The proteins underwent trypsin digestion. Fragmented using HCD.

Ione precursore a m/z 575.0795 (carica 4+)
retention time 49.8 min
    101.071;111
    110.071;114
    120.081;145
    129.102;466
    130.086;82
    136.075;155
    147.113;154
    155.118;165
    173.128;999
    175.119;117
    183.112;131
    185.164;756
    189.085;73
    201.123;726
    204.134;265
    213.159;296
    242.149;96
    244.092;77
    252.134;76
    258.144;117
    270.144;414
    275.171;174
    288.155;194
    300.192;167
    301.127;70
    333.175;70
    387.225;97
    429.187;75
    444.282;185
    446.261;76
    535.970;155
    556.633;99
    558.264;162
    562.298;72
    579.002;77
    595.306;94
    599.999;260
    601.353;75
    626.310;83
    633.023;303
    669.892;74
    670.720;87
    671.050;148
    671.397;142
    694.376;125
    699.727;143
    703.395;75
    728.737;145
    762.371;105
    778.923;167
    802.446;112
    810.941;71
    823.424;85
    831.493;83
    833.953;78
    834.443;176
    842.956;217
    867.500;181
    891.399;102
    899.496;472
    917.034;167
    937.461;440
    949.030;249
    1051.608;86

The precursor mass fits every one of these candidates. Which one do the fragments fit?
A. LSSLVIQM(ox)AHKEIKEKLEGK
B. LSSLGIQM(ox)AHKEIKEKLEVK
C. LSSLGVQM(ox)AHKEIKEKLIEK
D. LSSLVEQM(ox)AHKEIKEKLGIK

Choice A (LSSLVIQM(ox)AHKEIKEKLEGK).

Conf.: 99%
Fragment ions: 147.11 -> y1, 204.13 -> y2, 333.18 -> y3, 446.26 -> y4, 703.40 -> y6, 831.49 -> y7, 601.35 -> y10 2+, 669.89 -> y11 2+, 778.92 -> y13 2+, 842.96 -> y14 2+, 562.30 -> y14 3+, 899.50 -> y15 2+, 600.00 -> y15 3+, 949.03 -> y16 2+, 633.02 -> y16 3+, 670.72 -> y17 3+, 699.73 -> y18 3+, 728.74 -> y19 3+, 201.12 -> b2, 288.16 -> b3, 129.10 -> y1-H2O, 130.09 -> y1-NH3, 833.95 -> y14-H2O 2+, 834.44 -> y14-NH3 2+, 867.50 -> y15-CH4SO 2+, 917.03 -> y16-CH4SO 2+, 183.11 -> b2-H2O, 270.14 -> b3-H2O, 173.13 -> a2, 185.16 -> internal-LV-CO, 213.16 -> internal-LV, 242.15 -> internal-IQ, 258.14 -> internal-KE, 300.19 -> internal-SLV, 387.23 -> internal-SSLV, 101.07 -> Q immonium, 110.07 -> H immonium, 671.05 -> y17 3+ M+1